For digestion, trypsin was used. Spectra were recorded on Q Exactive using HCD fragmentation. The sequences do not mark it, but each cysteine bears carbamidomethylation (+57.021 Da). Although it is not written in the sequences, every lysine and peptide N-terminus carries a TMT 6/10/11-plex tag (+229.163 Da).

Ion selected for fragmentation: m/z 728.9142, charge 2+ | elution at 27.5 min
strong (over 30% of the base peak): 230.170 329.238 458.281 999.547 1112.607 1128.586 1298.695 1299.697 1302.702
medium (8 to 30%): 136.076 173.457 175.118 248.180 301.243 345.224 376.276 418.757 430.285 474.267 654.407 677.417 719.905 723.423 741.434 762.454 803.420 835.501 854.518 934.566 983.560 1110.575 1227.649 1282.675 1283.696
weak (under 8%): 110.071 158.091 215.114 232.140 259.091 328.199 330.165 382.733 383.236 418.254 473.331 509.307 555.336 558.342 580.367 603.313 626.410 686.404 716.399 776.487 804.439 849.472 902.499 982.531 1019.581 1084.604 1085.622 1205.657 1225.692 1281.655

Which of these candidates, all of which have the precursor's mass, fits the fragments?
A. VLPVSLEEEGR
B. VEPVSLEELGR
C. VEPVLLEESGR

B fits best. Matched b and y ions stand at 5 for A, 19 for B and 11 for C.

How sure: 0.99
Annotated peaks:
mz,ion
158.09,y1-17
175.12,y1
215.11,y2-17
230.17,tag ion
232.14,y2
259.09,internal-EE
301.24,a1
328.20,y3-17
329.24,b1
330.17,internal-SLE
345.22,y3
430.29,a2
458.28,b2
474.27,y4
555.34,b3
603.31,y5
626.41,a4
654.41,b4
716.40,y6
719.91,precursor-18^2+
723.42,b5-18
741.43,b5
803.42,y7
854.52,b6
902.50,y8
982.53,y9-17
983.56,b7
999.55,y9
1084.60,a8
1110.58,y10-18
1112.61,b8
1128.59,y10
1225.69,b9